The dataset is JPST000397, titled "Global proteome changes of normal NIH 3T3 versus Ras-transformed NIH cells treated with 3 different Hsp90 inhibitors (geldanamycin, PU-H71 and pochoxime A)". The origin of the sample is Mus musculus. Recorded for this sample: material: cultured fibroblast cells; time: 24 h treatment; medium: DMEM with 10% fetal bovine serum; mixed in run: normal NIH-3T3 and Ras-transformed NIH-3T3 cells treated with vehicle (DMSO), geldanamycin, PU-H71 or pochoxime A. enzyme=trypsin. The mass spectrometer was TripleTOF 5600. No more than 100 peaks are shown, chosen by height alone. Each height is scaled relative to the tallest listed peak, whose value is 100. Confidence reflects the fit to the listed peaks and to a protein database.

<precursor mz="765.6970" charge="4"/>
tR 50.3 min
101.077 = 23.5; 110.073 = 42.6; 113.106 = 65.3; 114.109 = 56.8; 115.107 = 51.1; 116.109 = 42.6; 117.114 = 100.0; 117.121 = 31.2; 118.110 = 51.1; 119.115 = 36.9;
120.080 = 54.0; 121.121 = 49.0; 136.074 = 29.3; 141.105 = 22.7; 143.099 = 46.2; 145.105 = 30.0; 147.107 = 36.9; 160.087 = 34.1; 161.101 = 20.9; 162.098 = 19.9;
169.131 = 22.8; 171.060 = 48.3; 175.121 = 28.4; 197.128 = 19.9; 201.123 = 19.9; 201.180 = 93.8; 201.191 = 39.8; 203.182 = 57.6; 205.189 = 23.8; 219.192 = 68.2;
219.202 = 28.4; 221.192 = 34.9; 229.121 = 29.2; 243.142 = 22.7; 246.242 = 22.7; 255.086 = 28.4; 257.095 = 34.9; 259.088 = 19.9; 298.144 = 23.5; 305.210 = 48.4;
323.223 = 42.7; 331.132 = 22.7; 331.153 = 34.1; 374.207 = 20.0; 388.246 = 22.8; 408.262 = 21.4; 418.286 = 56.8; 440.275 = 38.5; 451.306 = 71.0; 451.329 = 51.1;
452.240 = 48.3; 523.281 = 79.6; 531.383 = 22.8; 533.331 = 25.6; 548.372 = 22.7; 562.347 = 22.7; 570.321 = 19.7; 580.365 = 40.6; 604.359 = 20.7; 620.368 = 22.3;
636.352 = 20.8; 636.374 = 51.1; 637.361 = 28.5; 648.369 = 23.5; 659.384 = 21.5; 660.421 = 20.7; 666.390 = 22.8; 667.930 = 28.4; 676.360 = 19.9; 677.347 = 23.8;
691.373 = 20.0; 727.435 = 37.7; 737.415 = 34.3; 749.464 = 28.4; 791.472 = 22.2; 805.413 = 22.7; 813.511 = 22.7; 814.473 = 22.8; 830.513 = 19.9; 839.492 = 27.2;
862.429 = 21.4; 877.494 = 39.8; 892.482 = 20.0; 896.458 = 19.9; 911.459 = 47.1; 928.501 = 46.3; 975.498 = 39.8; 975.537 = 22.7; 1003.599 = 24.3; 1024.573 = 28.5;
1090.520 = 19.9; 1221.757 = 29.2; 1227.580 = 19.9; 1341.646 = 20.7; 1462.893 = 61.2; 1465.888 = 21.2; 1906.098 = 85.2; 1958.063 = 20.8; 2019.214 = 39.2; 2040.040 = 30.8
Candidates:
1) [iTRAQ8plex]-LIK[iTRAQ8plex]EELQSQVELLNSFEK[iTRAQ8plex] [0.99]
PTMs: an iTRAQ 8-plex tag on the N-terminus, an iTRAQ 8-plex tag on K3 and an iTRAQ 8-plex tag on K18 | Formula: C117[13C]21H231N32[15N]3O41 | Calculated monoisotopic mass: 3058.7682 Da | Error: -3.0 ppm | Intensity explained: 30% | Backbone bonds with an ion: 11 of 17 | Precursor neutral mass: 3058.759 Da | Order not shown by the fragments: L1-I2, K3-E5, S8-Q9, V10-E11, E17-K18
Ions assigned:
113.106	reporter
114.109	reporter
115.107	reporter
116.109	reporter
117.114	reporter
117.121	reporter
118.110	reporter
119.115	reporter
121.121	reporter
531.383	b2
562.347	y2-H2O
580.365	y2
667.930	b6(2+)
727.435	y3
814.473	y4
830.513	b9-H2O(2+)
839.492	b9(2+)
928.501	y5
975.537	y14-H2O(2+)
1024.573	y6-NH3
1221.757	b5
1462.893	b7
1906.098	b11
2019.214	b12